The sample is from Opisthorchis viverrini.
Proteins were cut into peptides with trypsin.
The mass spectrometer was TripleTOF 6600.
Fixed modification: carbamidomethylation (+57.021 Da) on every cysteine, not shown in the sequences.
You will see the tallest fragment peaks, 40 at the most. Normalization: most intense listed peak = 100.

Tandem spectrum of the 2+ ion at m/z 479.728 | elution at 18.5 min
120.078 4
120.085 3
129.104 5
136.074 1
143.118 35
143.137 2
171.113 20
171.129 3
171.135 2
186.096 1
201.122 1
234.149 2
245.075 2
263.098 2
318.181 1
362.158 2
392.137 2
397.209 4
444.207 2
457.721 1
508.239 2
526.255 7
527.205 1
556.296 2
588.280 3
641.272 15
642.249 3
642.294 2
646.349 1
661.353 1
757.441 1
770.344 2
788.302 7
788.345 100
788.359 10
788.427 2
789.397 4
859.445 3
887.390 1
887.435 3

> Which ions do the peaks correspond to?
y2 +SK 234.149, y3 +Y 397.209, y4 +E 526.255, y5 +D 641.272, y6 +F 788.345, y7 +V 887.435, y7++ 444.207, b2 +AV 171.113, b3 +F 318.181, y1-H2O 129.104, y4-H2O 508.239, y6-H2O 770.344, a2 143.118, int. DE 245.075, imm(Y) 136.074

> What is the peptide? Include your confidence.
AVFDEYSK
Conf.: 99%

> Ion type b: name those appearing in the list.
b2 and b3.

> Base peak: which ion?
m/z 788.345 corresponds to y6, i.e. the last 6 residues (FDEYSK), charge 1+.

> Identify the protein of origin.
Annexin (T265_12643, A0A075AJG1), residues 393 to 400.

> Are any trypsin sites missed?
Zero.